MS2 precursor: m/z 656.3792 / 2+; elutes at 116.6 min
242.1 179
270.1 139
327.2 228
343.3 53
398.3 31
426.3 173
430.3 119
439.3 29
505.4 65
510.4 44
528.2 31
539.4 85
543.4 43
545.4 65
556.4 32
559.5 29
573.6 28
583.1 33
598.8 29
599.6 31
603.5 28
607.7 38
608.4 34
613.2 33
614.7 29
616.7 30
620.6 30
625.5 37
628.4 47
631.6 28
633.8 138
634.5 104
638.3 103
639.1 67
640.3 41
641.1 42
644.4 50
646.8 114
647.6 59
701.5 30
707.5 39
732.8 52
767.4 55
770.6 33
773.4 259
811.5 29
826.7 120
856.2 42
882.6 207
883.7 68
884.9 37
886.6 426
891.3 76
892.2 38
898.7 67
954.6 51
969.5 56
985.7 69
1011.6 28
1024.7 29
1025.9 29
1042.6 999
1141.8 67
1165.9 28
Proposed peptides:
  [Carbamidomethyl]-IVGVLDIDSPVK, favoured
Interpreted peaks: 242.1 (a2), 270.1 (b2), 327.2 (b3), 343.3 (y3), 398.3 (a4), 426.3 (b4), 430.3 (y4), 528.2 (y5-NH3), 539.4 (b5), 545.4 (y5), 767.4 (b7), 773.4 (y7), 882.6 (b8), 883.7 (b8 isotope), 886.6 (y8), 969.5 (b9), 985.7 (y9), 1024.7 (y10-H2O), 1042.6 (y10), 1141.8 (y11)

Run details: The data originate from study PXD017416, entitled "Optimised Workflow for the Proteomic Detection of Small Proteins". Organism: Bacillus subtilis subsp. subtilis str. 168. The peptides come from proteins digested with trypsin. Fragment ions were generated by CID. Expect fragment mass errors of up to 0.5 m/z.